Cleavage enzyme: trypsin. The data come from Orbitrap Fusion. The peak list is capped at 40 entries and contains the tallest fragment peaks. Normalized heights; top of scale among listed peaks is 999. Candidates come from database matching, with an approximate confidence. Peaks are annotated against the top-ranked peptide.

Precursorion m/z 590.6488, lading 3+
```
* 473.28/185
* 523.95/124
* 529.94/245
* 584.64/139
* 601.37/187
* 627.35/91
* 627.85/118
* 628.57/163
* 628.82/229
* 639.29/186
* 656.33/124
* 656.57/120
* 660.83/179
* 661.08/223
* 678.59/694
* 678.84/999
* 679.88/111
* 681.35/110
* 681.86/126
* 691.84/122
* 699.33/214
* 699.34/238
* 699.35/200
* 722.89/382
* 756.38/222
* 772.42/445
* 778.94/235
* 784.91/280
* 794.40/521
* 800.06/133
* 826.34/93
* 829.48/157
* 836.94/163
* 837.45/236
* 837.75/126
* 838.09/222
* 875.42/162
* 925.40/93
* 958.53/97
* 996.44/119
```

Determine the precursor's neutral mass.
Result 1768.925 Da; calc: (m/z − 1.00728) × 3.

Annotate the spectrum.
473.28 y4, 601.37 y5 +K, 829.48 y7 +DL, 958.53 y8 +E, 722.89 y13^2, 772.42 y14^2 +V, 836.94 y15^2 +E, 699.33 b7, 627.35 y11-NH3^2, 794.40 b8-H2O, 584.64 precursor-H2O^3, 627.85 y11-NH3^2 13C, 837.45 y15^2 13C

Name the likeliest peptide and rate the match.
PEVSSQALEDLKVQAR (99%)

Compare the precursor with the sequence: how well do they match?
Calculated m/z 590.6513 implies an error of -4.2 ppm.

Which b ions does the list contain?
b7.

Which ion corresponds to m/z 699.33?
mz=699.33; ion=b7; description=the first 7 residues (PEVSSQA), charge 1+

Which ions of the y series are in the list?
y4, y5, y7, y8, y13, y14 and y15.